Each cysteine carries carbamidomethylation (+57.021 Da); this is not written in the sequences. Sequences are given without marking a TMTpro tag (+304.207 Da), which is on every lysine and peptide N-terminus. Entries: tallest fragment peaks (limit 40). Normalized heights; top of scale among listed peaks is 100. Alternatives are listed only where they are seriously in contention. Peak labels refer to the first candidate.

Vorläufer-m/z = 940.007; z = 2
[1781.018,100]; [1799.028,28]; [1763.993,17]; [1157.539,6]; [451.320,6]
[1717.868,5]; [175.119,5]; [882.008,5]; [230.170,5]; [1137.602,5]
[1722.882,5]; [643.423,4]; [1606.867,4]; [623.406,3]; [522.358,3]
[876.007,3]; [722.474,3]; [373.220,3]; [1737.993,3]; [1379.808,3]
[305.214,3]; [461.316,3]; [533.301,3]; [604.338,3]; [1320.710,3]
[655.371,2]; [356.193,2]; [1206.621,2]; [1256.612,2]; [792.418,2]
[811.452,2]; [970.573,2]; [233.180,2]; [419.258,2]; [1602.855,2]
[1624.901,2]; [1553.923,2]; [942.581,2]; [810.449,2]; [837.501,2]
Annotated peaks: 305.214 [whole tag], 419.258 [b1], 451.320 [y1], 522.358 [y2], 533.301 [b2], 604.338 [b3], 623.406 [y3], 722.474 [y4], 792.418 [b5], 837.501 [y5], 1157.539 [b8], 1256.612 [b9]
ID: NNASTSYDVTAK - fairly high, 90%
Chemical formula: C68[13C]14H133N17[15N]4O28; Calculated mass: 1877.9980 Da; Backbone bonds with an ion: 9 of 11; Species: Homo sapiens; Observed mass: 1877.999 Da; Order not fixed by the main ion series: S4-T5, S6-Y7

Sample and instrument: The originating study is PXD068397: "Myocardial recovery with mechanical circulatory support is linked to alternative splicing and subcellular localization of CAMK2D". Sampled organism(s): Homo sapiens. Proteins were digested with trypsin. The mass spectrometer used for acquisition was Q Exactive HF-X. Note that fragments of known charge are reported as if singly charged.